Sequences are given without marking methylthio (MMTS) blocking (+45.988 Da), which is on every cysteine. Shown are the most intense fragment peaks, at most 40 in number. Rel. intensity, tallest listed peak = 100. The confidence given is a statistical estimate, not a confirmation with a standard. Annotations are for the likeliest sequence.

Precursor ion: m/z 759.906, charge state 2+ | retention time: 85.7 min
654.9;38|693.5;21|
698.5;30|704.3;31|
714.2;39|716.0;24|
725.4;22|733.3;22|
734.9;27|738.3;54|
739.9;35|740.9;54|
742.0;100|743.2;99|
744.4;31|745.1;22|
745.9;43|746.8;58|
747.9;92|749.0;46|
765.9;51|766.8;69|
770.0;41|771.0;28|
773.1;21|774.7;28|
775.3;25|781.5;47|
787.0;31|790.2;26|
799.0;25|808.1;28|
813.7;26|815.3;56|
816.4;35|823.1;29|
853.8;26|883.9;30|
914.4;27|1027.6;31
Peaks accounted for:
mz,ion
714.2,y6
815.3,y7 +T
914.4,y8 +V
1027.6,y9 +L
704.3,b7
816.4,y7 isotope
Best match: ACGDVLVTAELILR (0.90)
Mods: only the fixed ones; Chemical formula: C65H115N17O20S2; Monoisotopic mass: 1517.7946 Da; Intensity explained: 14%; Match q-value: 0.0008; Neutral mass: 1517.797 Da; Order not shown by the fragments: A1-V5, A9-R14

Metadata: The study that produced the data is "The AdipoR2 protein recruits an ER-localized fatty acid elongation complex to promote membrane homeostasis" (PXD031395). The study's record names Caenorhabditis elegans and Homo sapiens. Cleavage enzyme: trypsin. MS/MS fragmentation: CID. MS2 resolution: low (0.5 m/z tolerance).